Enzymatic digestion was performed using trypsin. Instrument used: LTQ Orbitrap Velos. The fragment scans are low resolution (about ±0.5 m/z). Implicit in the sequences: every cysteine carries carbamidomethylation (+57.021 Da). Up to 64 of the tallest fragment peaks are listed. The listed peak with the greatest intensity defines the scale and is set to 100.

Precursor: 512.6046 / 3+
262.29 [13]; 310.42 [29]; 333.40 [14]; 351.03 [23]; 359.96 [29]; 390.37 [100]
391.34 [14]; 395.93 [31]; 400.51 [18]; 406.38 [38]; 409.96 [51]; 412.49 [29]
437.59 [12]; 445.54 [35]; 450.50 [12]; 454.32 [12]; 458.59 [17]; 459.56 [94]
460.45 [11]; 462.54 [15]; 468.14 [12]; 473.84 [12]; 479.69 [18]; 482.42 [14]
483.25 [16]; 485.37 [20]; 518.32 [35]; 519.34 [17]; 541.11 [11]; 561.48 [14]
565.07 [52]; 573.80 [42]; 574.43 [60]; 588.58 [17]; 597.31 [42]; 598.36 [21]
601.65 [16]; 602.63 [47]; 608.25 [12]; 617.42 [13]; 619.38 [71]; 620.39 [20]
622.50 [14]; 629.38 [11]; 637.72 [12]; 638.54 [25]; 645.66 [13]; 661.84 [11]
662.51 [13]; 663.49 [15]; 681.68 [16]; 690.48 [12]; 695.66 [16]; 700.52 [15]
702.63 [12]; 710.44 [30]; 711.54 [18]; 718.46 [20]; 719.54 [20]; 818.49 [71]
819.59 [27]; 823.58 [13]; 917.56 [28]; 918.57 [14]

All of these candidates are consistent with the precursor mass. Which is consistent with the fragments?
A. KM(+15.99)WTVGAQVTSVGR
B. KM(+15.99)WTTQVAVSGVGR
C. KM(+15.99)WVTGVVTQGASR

Candidate C, KM(+15.99)WVTGVVTQGASR.

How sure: 95%
Peak annotations:
262.29 → y2
390.37 → y4
518.32 → y5
619.38 → y6
718.46 → y7
359.96 → y7++
818.49 → b7
409.96 → b7++
917.56 → b8
459.56 → b8++
573.80 → b10++
602.63 → b11++
681.68 → b13++
565.07 → b10-H2O++
391.34 → y4 isotope
620.39 → y6 isotope
819.59 → b7 isotope
918.57 → b8 isotope